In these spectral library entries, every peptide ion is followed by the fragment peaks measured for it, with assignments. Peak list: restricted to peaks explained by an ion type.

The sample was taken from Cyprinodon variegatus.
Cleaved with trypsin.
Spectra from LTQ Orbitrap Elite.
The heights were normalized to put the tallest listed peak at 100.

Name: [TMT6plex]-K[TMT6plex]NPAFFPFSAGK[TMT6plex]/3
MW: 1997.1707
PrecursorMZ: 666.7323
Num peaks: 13
120.081 19 F immonium
230.170 100 tag ion
351.239 10 b2++
376.275 13 y1
433.299 9 y2
504.334 16 y3
587.427 16 b1
591.365 27 y4
701.468 13 b2
738.433 12 y5
835.486 21 y6
869.551 61 b4
1016.627 40 b5
Assignment confidence: 99%

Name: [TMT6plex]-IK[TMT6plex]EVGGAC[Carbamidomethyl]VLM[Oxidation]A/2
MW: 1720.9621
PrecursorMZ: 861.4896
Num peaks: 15
133.043 4 C(cam) immonium
173.092 17 y2-CH4SO
230.170 21 tag ion
237.090 12 y2
286.177 7 y3-CH4SO
315.261 4 a1
521.836 10 b6++
700.514 4 b2
829.554 19 b3
1042.668 7 b6
1085.708 25 a7
1113.700 48 b7
1273.735 100 b8
1344.804 17 a9
1372.806 10 b9
Assignment confidence: 99%